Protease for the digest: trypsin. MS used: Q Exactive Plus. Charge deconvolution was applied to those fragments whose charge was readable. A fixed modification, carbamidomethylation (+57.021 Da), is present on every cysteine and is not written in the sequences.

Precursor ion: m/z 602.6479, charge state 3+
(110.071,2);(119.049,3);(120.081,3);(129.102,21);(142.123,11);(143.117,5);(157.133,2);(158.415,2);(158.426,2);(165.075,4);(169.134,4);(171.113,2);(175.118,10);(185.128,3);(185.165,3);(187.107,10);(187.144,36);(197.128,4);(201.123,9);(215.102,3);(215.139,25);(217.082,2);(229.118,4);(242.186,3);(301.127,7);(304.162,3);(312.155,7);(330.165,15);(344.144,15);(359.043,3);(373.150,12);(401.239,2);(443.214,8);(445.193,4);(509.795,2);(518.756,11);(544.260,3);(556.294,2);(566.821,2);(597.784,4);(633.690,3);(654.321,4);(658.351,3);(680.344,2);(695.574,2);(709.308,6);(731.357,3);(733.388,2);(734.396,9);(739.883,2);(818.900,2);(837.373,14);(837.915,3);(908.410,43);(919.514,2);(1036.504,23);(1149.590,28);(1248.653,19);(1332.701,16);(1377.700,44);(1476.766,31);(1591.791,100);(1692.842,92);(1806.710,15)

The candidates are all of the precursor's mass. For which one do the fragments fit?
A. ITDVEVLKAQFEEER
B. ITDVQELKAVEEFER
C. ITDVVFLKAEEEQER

Candidate A: ITDVEVLKAQFEEER.

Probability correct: 99%
Peak identities: 120.081 [Imm-F]; 175.118 [y1]; 187.107 [DV-CO internal]; 187.144 [a2]; 197.128 [b2-H2O]; 201.123 [VE-CO internal]; 215.102 [DV internal]; 215.139 [b2]; 217.082 [TD internal]; 229.118 [VE internal]; 242.186 [LK internal]; 304.162 [y2]; 312.155 [b3-H2O]; 330.165 [b3]; 344.144 [DVE internal]; 443.214 [DVEV internal]; 445.193 [TDVE internal]; 518.756 [y8^2]; 680.344 [y11-H2O^2]; 709.308 [y5]; 837.373 [y6]; 837.915 [y14-H2O^2]; 908.410 [y7]; 1036.504 [y8]; 1149.590 [y9]; 1248.653 [y10]; 1377.700 [y11]; 1476.766 [y12]; 1591.791 [y13]; 1692.842 [y14]